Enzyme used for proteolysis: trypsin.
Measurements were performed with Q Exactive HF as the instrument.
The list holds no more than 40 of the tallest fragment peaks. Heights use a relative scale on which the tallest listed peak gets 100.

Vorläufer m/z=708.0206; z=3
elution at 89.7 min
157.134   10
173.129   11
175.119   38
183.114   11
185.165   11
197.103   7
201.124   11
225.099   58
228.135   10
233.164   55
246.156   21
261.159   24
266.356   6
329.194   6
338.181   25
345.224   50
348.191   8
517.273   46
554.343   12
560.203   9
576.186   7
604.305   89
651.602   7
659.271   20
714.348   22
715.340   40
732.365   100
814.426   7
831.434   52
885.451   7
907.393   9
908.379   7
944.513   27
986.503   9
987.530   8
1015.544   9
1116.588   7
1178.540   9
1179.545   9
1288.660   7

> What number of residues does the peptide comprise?
Number of residues: 20.

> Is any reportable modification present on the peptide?
Yes, it carries oxidation on M6.

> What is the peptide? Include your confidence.
FLSPDM(ox)EAVTALVQSGDVAR
Est. probability: 99%
Lower-ranked matches: none found

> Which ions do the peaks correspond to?
175.119: y1 +R; 246.156: y2 +A; 345.224: y3 +V; 517.273: y5 +GD; 604.305: y6 +S; 732.365: y7 +Q; 831.434: y8 +V; 944.513: y9 +L; 1015.544: y10 +A; 1116.588: y11 +T; 261.159: b2 +FL; 348.191: b3 +S; 907.393: b8; 1178.540: b11 +VTA; 714.348: y7-H2O; 715.340: y7-NH3; 233.164: a2; 173.129: int(LS-CO); 183.114: int(LS-H2O); 201.124: int(LS); 228.135: int(VQ); 560.203: int(PDM(ox)EA); 659.271: int(PDM(ox)EAV); 1179.545: b11 iso1